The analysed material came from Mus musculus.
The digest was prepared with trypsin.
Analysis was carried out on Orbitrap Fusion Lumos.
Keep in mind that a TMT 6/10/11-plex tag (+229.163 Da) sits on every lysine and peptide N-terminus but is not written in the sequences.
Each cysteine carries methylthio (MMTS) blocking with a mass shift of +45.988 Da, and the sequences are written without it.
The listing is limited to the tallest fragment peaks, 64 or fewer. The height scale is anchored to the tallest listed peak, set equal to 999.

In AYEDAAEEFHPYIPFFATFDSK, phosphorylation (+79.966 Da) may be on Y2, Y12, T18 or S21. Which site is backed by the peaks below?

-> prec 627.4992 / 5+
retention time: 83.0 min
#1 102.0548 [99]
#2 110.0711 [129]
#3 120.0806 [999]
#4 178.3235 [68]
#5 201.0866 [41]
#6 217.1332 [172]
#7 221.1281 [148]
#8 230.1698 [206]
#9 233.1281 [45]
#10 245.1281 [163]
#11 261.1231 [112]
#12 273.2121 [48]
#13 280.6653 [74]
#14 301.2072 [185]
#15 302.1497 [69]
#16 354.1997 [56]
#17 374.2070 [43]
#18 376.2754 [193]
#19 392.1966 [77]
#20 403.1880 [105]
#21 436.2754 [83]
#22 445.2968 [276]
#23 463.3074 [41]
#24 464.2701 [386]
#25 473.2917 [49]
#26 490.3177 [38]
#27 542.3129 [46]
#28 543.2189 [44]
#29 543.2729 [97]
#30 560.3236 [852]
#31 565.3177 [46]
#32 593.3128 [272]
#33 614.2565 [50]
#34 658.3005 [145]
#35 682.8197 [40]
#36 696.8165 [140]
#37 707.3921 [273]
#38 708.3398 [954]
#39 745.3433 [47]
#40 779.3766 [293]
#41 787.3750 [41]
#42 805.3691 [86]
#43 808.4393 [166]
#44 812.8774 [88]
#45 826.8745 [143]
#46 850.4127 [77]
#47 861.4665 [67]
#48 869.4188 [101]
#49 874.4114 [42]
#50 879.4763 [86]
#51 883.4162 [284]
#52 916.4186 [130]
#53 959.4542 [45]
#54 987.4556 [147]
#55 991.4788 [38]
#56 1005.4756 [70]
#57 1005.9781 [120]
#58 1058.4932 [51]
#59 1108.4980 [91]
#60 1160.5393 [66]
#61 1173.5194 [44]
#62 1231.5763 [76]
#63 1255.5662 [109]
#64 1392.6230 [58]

Agreement with y4++ at 403.1880, y2+ at 543.2729 and y3+ at 658.3005 is found for S21 but not for T18. Modification at S21 explains y3+ at 658.3005, b12++ at 826.8745 and b13++ at 883.4162; modification at Y12 does not. Fits S21, not Y2: b2+ at 464.2701, b4+ at 708.3398 and b5+ at 779.3766. The site of modification is S21; the peptide is AYEDAAEEFHPYIPFFATFDS(+79.97)K.

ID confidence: 99%
Peak labels:
- 102.0548: imm. E
- 110.0711: imm. H
- 120.0806: imm. F
- 201.0866: internal AE
- 217.1332: internal PF-CO
- 230.1698: cleaved tag
- 233.1281: internal PY-CO
- 245.1281: internal PF
- 261.1231: internal PY
- 273.2121: a1+
- 280.6653: y3-H3PO4++
- 301.2072: b1+
- 354.1997: y4-H3PO4++
- 374.2070: internal PYI
- 376.2754: y1+
- 392.1966: internal PFF
- 403.1880: y4++
- 436.2754: a2+
- 445.2968: y2-H3PO4+
- 464.2701: b2+
- 543.2189: internal EEFH
- 543.2729: y2+
- 560.3236: y3-H3PO4+
- 565.3177: a3+
- 593.3128: b3+
- 658.3005: y3+
- 696.8165: b10++
- 707.3921: y4-H3PO4+
- 708.3398: b4+
- 745.3433: b11++
- 779.3766: b5+
- 805.3691: y4+
- 808.4393: y5-H3PO4+
- 826.8745: b12++
- 850.4127: b6+
- 874.4114: b13-H2O++
- 879.4763: y6-H3PO4+
- 883.4162: b13++
- 1005.4756: b15++
- 1005.9781: b15++ 13C
- 1108.4980: b8+
- 1255.5662: b9+
- 1392.6230: b10+